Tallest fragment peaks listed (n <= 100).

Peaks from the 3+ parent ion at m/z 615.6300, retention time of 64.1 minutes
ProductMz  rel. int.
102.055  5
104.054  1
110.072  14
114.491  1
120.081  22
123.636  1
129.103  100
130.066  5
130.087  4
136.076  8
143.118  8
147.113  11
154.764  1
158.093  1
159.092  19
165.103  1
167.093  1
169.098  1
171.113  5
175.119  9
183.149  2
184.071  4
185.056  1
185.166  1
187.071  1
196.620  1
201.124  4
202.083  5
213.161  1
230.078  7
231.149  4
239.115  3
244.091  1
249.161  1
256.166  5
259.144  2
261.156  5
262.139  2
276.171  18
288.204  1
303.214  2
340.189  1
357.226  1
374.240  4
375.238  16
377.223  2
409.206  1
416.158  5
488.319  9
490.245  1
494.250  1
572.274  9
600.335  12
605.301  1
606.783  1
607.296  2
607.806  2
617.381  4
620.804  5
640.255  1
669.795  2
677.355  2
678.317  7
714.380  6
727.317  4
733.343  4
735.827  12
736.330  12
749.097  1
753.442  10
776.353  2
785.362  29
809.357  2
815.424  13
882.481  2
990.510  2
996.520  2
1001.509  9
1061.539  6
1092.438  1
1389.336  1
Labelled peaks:
175.119,y1 +R
288.204,y2 +L
488.319,y4 +LS
753.442,y6 +HQ
377.223,y6²⁺
882.481,y7 +E
996.520,y8 +N
620.804,y10²⁺ +DE
678.317,y11²⁺ +N[Deamidated]
785.362,y13²⁺ +VD
276.171,b2 +FK
375.238,b3 +V
605.301,b5 +DN[Deamidated]
1092.438,b9
735.827,b12²⁺ +HQL
158.093,y1-NH3
490.245,y8-NH3²⁺
669.795,y11-NH3²⁺
776.353,y13-H2O²⁺
259.144,b2-NH3
357.226,b3-H2O
727.317,b12-NH3²⁺
102.055,Imm-E
110.072,Imm-H
120.081,Imm-F
736.330,b12²⁺ 13C
Peptide: FKVDN[Deamidated]DENEHQLSLR, 99%
Modifications: deamidation on N5
Molecular formula: C78H121N23O29
Monoisotopic mass: 1843.8701 Da
Observed mass: 1843.868 Da
Order taken from the database: F1-K2, D6-E7, H10-Q11
Looks chimeric with: NDWTNPEINK (2+), giving y1 147.113, b2 230.078, y2 261.156, y3 374.240, b3 416.158, y5 600.335, y6 714.380, y7 815.424, y8 1001.509

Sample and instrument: Biological source: Homo sapiens. Dissociation method: HCD.